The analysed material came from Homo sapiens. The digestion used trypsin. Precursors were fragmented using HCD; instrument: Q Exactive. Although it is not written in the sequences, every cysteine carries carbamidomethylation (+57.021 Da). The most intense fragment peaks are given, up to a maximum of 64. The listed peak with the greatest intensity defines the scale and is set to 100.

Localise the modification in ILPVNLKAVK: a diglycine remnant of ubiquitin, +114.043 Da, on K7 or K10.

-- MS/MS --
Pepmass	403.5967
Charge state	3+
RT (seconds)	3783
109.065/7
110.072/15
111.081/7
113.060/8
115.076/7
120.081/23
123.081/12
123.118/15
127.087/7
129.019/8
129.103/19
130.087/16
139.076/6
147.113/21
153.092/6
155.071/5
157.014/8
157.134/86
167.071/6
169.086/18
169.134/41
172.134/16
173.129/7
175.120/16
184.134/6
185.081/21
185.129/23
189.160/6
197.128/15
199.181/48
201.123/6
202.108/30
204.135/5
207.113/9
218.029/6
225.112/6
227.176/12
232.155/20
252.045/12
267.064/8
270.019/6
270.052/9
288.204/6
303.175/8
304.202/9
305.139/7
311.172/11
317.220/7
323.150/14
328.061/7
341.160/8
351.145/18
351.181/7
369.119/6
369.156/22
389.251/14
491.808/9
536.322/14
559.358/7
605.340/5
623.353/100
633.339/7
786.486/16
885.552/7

The evidence from y1 at 147.113 and y3 at 317.220 fits K7 and not K10. Modified at K7: ILPVNLK(+114.04)AVK.

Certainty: almost certain, 99%
Annotation: 199.181 -> a2, 147.113 -> y1, 129.103 -> y1-H2O, 130.087 -> y1-NH3, 786.486 -> y6, 227.176 -> b2, 491.808 -> y8++, 317.220 -> y3, 559.358 -> y4, 885.552 -> y7